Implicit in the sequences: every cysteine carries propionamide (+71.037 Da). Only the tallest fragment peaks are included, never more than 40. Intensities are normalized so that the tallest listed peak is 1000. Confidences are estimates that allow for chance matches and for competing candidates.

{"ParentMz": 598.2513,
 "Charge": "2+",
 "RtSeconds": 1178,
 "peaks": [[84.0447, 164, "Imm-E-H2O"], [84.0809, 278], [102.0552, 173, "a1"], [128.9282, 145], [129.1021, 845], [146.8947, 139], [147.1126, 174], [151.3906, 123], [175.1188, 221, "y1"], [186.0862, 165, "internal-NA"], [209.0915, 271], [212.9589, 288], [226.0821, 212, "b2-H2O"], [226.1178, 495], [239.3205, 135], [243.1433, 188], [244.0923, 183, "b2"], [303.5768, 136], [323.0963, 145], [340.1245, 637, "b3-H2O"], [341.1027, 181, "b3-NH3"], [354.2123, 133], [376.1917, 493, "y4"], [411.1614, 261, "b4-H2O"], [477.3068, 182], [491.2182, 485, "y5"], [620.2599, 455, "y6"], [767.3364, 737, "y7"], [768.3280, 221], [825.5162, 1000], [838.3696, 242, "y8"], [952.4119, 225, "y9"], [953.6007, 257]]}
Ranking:
  ENNAFEDGGSR (confidence 0.99)
PTMs: none
Elemental formula: C47H70N16O21
Calculated monoisotopic mass: 1194.4901 Da
Precursor mass error: -1.8 ppm
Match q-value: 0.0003
Source protein: Optineurin (OPTN, Q3ZC32)
Position in protein: 496-506

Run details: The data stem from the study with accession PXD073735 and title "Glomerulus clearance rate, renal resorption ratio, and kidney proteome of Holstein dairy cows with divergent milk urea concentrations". Source organism: Bos taurus. Sample conditions: strain: German Holstein; material: kidney cortex and medulla; medium: total mixed ration, 15% crude protein. Protease for the digest: trypsin. Mass spectrometer: Q Exactive HF.